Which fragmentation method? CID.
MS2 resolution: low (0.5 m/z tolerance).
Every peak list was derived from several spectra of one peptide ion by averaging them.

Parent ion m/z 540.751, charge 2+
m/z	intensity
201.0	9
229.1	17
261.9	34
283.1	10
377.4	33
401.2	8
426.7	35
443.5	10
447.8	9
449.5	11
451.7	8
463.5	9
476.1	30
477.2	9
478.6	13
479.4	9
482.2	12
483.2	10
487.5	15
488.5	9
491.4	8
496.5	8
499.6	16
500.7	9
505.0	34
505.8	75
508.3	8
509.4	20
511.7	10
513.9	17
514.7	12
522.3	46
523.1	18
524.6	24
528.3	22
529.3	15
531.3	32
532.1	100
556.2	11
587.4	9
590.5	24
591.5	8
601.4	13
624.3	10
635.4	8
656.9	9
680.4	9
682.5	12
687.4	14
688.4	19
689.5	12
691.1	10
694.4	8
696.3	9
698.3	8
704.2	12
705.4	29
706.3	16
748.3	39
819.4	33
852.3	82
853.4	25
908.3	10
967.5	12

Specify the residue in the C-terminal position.
Arginine (R).

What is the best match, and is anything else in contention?
IDFDNVDSR
How sure: 99%

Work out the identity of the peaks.
201.0 (a2) | 229.1 (b2) | 261.9 (y2) | 377.4 (y3) | 426.7 (y7(2+)) | 476.1 (y4) | 477.2 (y4 M+1) | 491.4 (b4) | 532.1 (p-H2O(2+)) | 590.5 (y5) | 591.5 (y5 M+1) | 687.4 (b6-NH3 or y6-H2O) | 704.2 (b6) | 705.4 (y6) | 706.3 (y6 M+1) | 819.4 (b7) | 852.3 (y7) | 853.4 (y7 M+1) | 967.5 (y8)

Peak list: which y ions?
y2, y3, y4, y5, y6, y7 and y8.